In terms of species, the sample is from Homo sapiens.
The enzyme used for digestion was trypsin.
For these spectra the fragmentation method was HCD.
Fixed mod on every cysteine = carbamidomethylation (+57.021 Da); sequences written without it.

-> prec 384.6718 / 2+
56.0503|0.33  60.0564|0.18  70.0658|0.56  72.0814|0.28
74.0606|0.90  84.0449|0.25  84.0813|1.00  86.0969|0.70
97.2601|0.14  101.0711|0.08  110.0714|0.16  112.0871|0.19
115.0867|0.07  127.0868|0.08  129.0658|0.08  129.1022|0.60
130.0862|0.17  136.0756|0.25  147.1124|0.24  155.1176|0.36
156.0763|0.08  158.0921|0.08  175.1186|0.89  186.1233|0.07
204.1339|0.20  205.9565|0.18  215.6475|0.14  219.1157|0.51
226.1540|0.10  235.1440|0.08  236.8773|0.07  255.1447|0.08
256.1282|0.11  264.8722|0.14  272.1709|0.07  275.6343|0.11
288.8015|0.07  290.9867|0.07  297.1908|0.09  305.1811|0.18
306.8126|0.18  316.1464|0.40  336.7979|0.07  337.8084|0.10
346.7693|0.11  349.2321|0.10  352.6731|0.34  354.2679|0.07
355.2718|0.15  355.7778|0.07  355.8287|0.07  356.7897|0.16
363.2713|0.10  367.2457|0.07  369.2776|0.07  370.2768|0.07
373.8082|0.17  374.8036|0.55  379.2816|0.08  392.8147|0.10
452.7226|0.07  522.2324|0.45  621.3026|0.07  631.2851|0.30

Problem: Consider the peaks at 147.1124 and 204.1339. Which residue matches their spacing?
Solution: Delta = 57.0215; match: glycine (G) (residue mass 57.0215).

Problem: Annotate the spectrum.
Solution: [(84.0813, "imm. K-NH3"), (74.0606, "imm. T"), (129.1022, "y1-H2O"), (219.1157, "a2"), (522.2324, "y5"), (352.6731, "precursor-CH4SO^2"), (72.0814, "imm. V"), (147.1124, "y1"), (204.1339, "y2"), (305.1811, "y3"), (130.0862, "y1-NH3"), (621.3026, "y6"), (186.1233, "y2-H2O")]

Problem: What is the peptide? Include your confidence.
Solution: M(ox)VGCTGK
Assignment confidence: 99%